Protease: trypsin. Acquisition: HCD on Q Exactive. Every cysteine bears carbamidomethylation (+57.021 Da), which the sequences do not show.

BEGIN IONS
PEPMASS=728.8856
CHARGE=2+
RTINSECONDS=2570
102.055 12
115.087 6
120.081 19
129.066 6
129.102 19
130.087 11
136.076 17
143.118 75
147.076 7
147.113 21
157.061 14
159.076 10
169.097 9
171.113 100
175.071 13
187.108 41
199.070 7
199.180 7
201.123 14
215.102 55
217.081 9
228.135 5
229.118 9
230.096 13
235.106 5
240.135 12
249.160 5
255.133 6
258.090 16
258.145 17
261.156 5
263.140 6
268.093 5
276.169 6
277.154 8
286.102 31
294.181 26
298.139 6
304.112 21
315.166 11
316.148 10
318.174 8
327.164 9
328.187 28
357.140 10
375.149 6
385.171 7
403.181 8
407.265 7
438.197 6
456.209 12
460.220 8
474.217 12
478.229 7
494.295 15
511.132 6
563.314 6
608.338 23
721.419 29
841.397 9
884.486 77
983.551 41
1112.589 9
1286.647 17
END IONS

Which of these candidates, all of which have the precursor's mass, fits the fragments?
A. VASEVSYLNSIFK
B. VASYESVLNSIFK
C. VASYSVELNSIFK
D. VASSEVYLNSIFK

Option D, VASSEVYLNSIFK. A count of matched b and y ions gives 10 for A, 9 for B, 9 for C and 13 for D.

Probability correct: 0.99
Matched peaks: 102.055 is E immonium, 120.081 is F immonium, 129.102 is y1-H2O, 130.087 is y1-NH3, 136.076 is Y immonium, 143.118 is a2, 147.076 is SS-CO internal, 147.113 is y1, 157.061 is SS-H2O internal, 159.076 is AS internal, 171.113 is b2, 175.071 is SS internal, 199.070 is SE-H2O internal, 201.123 is SI internal, 217.081 is SE internal, 228.135 is LN internal, 229.118 is EV internal, 240.135 is b3-H2O, 258.145 is b3, 261.156 is IF internal, 263.140 is VY internal, 276.169 is y2-H2O, 277.154 is y2-NH3, 286.102 is SSE-H2O internal, 294.181 is y2, 298.139 is SEV-H2O internal, 304.112 is SSE internal, 315.166 is LNS internal, 316.148 is SEV internal, 327.164 is b4-H2O, 375.149 is ASSE internal, 403.181 is SSEV internal, 407.265 is y3, 456.209 is b5-H2O, 474.217 is b5, 478.229 is YLNS internal, 494.295 is y4, 608.338 is y5, 721.419 is y6, 884.486 is y7, 983.551 is y8, 1112.589 is y9, 1286.647 is y11